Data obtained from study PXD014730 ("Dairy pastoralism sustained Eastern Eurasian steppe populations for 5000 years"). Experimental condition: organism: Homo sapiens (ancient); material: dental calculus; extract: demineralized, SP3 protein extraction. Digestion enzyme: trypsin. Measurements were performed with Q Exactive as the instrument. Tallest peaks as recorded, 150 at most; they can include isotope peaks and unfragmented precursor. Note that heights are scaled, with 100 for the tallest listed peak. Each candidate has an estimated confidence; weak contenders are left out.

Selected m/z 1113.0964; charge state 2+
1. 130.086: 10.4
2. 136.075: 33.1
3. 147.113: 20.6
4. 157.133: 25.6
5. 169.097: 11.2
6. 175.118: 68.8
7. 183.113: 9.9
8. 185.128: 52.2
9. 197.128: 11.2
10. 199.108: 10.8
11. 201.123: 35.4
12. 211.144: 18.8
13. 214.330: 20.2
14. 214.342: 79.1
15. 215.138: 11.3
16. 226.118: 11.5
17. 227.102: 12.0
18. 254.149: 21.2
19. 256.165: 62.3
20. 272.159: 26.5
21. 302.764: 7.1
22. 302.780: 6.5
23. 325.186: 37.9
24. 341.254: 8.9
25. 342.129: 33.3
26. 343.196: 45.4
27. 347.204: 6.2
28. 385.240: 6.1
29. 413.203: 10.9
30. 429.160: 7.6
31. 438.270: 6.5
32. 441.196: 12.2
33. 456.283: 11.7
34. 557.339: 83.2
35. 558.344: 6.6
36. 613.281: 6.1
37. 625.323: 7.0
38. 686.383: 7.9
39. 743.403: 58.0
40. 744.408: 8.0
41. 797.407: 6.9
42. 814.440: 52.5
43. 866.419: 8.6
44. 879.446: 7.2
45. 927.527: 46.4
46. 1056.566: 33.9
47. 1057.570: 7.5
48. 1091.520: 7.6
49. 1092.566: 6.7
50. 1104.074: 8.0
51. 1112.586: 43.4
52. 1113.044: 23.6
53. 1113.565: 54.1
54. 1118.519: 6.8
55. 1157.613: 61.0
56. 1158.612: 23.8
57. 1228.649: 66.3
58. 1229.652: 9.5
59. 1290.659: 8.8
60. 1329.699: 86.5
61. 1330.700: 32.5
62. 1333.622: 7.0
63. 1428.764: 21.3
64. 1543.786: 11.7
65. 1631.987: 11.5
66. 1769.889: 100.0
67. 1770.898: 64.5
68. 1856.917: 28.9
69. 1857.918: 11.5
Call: LAALSPEDVTATELAGEPITAR
Confidence: 90%
Theoretical neutral mass: 2224.1587 Da
Precursor mass error: +8.8 ppm
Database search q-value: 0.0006
Precursor neutral mass: 2224.178 Da
Stretches of unproven order: L1-A2, P6-E7, P18-I19, T20-A21
Fragment annotation: {"175.118": "y(1)", "347.204": "y(3)", "557.339": "y(5)", "686.383": "y(6)", "743.403": "y(7)", "814.440": "y(8)", "927.527": "y(9)", "1056.566": "y(10)", "1157.613": "y(11)", "1228.649": "y(12)", "1329.699": "y(13)", "1428.764": "y(14)", "1543.786": "y(15)", "1769.889": "y(17)", "1856.917": "y(18)", "185.128": "b(2)", "256.165": "b(3)", "456.283": "b(5)", "797.407": "b(8)", "438.270": "b(5)-H2O", "157.133": "a(2)", "1104.074": "parent-H2O(2+)", "183.113": "LS-H2O internal", "197.128": "IT-H2O internal", "199.108": "PE-CO internal", "201.123": "LS internal", "211.144": "PI internal", "215.138": "IT internal", "227.102": "PE internal", "254.149": "ALS-H2O internal", "272.159": "ALS internal", "342.129": "PED internal", "343.196": "AALS internal", "429.160": "SPED internal", "441.196": "PEDV internal", "613.281": "PEDVTA internal", "558.344": "y(5) isotope", "744.408": "y(7) isotope", "1057.570": "y(10) isotope", "1158.612": "y(11) isotope", "1229.652": "y(12) isotope", "1330.700": "y(13) isotope", "1770.898": "y(17) isotope", "1857.918": "y(18) isotope"}